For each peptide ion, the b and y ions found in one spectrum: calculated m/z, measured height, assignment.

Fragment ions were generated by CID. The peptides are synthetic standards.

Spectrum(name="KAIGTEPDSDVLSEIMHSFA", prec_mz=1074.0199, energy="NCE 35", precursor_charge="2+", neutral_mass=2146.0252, mass=[313.22, 324.16, 370.24, 461.21, 471.29, 557.27, 592.25, 600.34, 613.82, 657.33, 668.32, 697.39, 705.34, 721.85, 725.83, 774.36, 778.40, 812.41, 834.38, 838.88, 843.92, 889.40, 899.45, 912.45, 917.91, 921.41, 955.96, 974.45, 1009.97, 1014.47, 1029.50, 1034.50, 1113.54, 1133.57, 1226.63, 1248.59, 1313.66, 1335.62, 1442.70, 1450.65, 1547.70, 1555.79, 1676.75, 1686.83, 1777.79, 1823.88, 1834.82, 1947.90], int=[2, 3, 2, 18, 5, 2, 15, 37, 4, 2, 2, 2, 11, 4, 1, 6, 6, 38, 9, 4, 5, 6, 10, 65, 4, 31, 100, 19, 8, 31, 75, 19, 15, 24, 30, 6, 9, 35, 22, 4, 93, 38, 8, 57, 4, 1, 16, 2], label=["b3+", "y3+", "b4+", "y4+", "b5+", "b11++", "y5+", "b6+", "b12++", "b13++", "y12++", "b7+", "y6+", "b14++", "y13++", "y14++", "b15++", "b8+", "y7+", "y15++", "b16++", "y16++", "b9+", "b17++", "y17++", "y8+", "b18++", "y18++", "y19++", "b10+", "b19++", "y9+", "b11+", "y10+", "b12+", "y11+", "b13+", "y12+", "b14+", "y13+", "y14+", "b15+", "y15+", "b16+", "y16+", "b17+", "y17+", "y18+"])

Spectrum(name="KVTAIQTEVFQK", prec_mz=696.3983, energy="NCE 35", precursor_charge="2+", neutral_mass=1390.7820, mass=[228.17, 275.17, 329.22, 376.20, 400.26, 422.24, 436.25, 440.23, 485.78, 496.77, 513.34, 521.31, 532.29, 559.32, 582.82, 623.35, 632.35, 641.40, 650.35, 742.45, 751.40, 871.49, 879.46, 970.56, 992.54, 1063.58, 1117.63, 1164.63, 1245.68, 1263.69], int=[10, 6, 4, 6, 12, 25, 4, 13, 17, 25, 35, 42, 6, 4, 40, 17, 44, 12, 33, 12, 44, 27, 65, 44, 42, 42, 27, 100, 37, 48], label=["b2+", "y2+", "b3+", "y6++", "b4+", "y3+", "b8++", "y7++", "b9++", "y8++", "b5+", "y4+", "y9++", "b10++", "y10++", "b11++", "y11++", "b6+", "y5+", "b7+", "y6+", "b8+", "y7+", "b9+", "y8+", "y9+", "b10+", "y10+", "b11+", "y11+"])

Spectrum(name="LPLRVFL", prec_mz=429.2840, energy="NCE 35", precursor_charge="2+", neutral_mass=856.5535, mass=[132.10, 211.14, 279.17, 324.23, 363.74, 372.74, 480.33, 534.34, 579.40, 647.42, 726.47, 744.48], int=[2, 5, 5, 1, 15, 100, 2, 4, 7, 20, 12, 16], label=["y1+", "b2+", "y2+", "b3+", "b6++", "y6++", "b4+", "y4+", "b5+", "y5+", "b6+", "y6+"])

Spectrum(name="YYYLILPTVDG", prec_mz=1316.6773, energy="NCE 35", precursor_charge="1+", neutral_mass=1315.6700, mass=[488.24, 490.20, 601.32, 603.28, 714.40, 716.37, 827.49, 829.45, 926.50, 990.55, 1027.55, 1126.62, 1241.65], int=[21, 3, 27, 12, 3, 45, 4, 100, 3, 3, 7, 88, 25], label=["y5+", "b3+", "y6+", "b4+", "y7+", "b5+", "y8+", "b6+", "b7+", "y9+", "b8+", "b9+", "b10+"])

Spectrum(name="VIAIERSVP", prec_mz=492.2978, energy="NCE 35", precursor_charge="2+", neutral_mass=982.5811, mass=[213.16, 215.14, 284.20, 385.23, 386.22, 397.28, 434.77, 587.31, 700.40, 769.46, 771.44, 868.53], int=[7, 1, 1, 2, 1, 3, 42, 2, 3, 4, 14, 100], label=["b2+", "y2+", "b3+", "b7++", "y7++", "b4+", "b8++", "y5+", "y6+", "b7+", "y7+", "b8+"])

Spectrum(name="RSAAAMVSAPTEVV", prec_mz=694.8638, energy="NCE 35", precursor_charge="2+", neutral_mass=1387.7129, mass=[217.15, 386.21, 457.25, 471.74, 522.27, 544.30, 586.79, 588.29, 615.33, 636.32, 687.36, 702.37, 774.39, 801.44, 845.43, 932.48, 1003.51, 1043.53, 1172.57], int=[2, 2, 4, 1, 1, 43, 53, 11, 10, 100, 14, 2, 10, 7, 56, 3, 1, 2, 10], label=["y2+", "b4+", "b5+", "b10++", "b11++", "y5+", "b12++", "b6+", "y6+", "b13++", "b7+", "y7+", "b8+", "y8+", "b9+", "y9+", "y10+", "b11+", "b12+"])

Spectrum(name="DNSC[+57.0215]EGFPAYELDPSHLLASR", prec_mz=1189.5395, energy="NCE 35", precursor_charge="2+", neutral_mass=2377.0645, mass=[446.27, 559.36, 619.33, 663.20, 696.42, 700.86, 783.45, 784.91, 810.27, 858.44, 880.50, 886.95, 907.33, 951.47, 978.36, 995.53, 1023.45, 1031.49, 1058.97, 1075.00, 1108.61, 1132.03, 1141.43, 1237.65, 1270.47, 1383.55, 1400.72, 1471.75, 1498.58, 1568.81, 1715.88, 1772.90, 1819.72, 1932.81], int=[4, 4, 2, 1, 3, 1, 2, 4, 4, 4, 100, 4, 1, 1, 4, 15, 2, 2, 2, 3, 13, 33, 7, 13, 4, 3, 10, 3, 6, 61, 2, 4, 1, 2], label=["y4+", "y5+", "y11++", "b6+", "y6+", "y12++", "y7+", "y14++", "b7+", "y15++", "y8+", "y16++", "b8+", "y17++", "b9+", "y9+", "b18++", "y18++", "b19++", "y19++", "y10+", "y20++", "b10+", "y11+", "b11+", "b12+", "y12+", "y13+", "b13+", "y14+", "y15+", "y16+", "b16+", "b17+"])

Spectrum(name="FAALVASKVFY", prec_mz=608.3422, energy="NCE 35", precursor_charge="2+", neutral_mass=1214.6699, mass=[182.08, 219.11, 290.15, 329.15, 394.74, 403.23, 407.23, 428.22, 444.27, 499.29, 502.30, 517.81, 534.81, 556.31, 573.34, 643.34, 660.37, 714.38, 788.47, 813.45, 887.53, 926.53, 997.57, 1034.60], int=[9, 5, 11, 49, 4, 15, 1, 4, 6, 3, 37, 37, 3, 15, 17, 22, 8, 62, 14, 40, 100, 8, 7, 73], label=["y1+", "b2+", "b3+", "y2+", "b8++", "b4+", "y7++", "y3+", "b9++", "y9++", "b5+", "b10++", "y10++", "y4+", "b6+", "y5+", "b7+", "y6+", "b8+", "y7+", "b9+", "y8+", "y9+", "b10+"])

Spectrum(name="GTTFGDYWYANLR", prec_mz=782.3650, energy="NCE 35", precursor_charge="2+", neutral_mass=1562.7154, mass=[288.20, 402.25, 407.19, 464.21, 473.28, 579.24, 636.35, 652.81, 703.33, 742.30, 753.85, 822.43, 928.38, 985.49, 1091.45, 1100.52, 1157.54, 1162.48, 1276.53, 1304.61, 1389.61, 1405.65], int=[10, 26, 3, 2, 54, 9, 95, 27, 52, 32, 4, 100, 27, 56, 18, 30, 80, 12, 6, 14, 6, 2], label=["y2+", "y3+", "b4+", "b5+", "y4+", "b6+", "y5+", "y10++", "y11++", "b7+", "y12++", "y6+", "b8+", "y7+", "b9+", "y8+", "y9+", "b10+", "b11+", "y10+", "b12+", "y11+"])

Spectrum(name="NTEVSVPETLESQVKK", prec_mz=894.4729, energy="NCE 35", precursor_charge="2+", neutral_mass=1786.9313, mass=[345.14, 444.21, 502.33, 531.24, 579.82, 589.37, 630.31, 672.87, 718.41, 722.41, 786.93, 821.42, 831.49, 837.45, 932.54, 1061.58, 1158.64, 1257.70, 1344.74, 1443.81], int=[3, 3, 1, 3, 3, 4, 5, 1, 2, 7, 8, 2, 8, 3, 3, 1, 100, 7, 17, 3], label=["b3+", "b4+", "y4+", "b5+", "y10++", "y5+", "b6+", "y12++", "y6+", "y13++", "y14++", "b15++", "y7+", "y15++", "y8+", "y9+", "y10+", "y11+", "y12+", "y13+"])

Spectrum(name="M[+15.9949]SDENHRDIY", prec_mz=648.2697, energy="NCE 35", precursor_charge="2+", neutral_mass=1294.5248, mass=[235.07, 295.17, 350.10, 443.68, 473.72, 479.14, 501.19, 531.24, 557.73, 566.29, 574.75, 593.19, 703.35, 730.25, 817.40, 886.35, 946.44, 1001.37, 1061.46], int=[4, 1, 4, 3, 4, 3, 100, 9, 91, 22, 4, 4, 10, 6, 10, 4, 9, 4, 4], label=["b2+", "y2+", "b3+", "b7++", "y7++", "b4+", "b8++", "y8++", "b9++", "y4+", "y9++", "b5+", "y5+", "b6+", "y6+", "b7+", "y7+", "b8+", "y8+"])

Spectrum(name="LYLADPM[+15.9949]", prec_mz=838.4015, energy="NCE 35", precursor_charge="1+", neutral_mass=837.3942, mass=[263.11, 277.15, 378.13, 390.24, 449.17, 461.28, 562.25, 576.30, 673.36, 725.32], int=[100, 5, 24, 5, 14, 2, 22, 45, 6, 2], label=["y2+", "b2+", "y3+", "b3+", "y4+", "b4+", "y5+", "b5+", "b6+", "y6+"])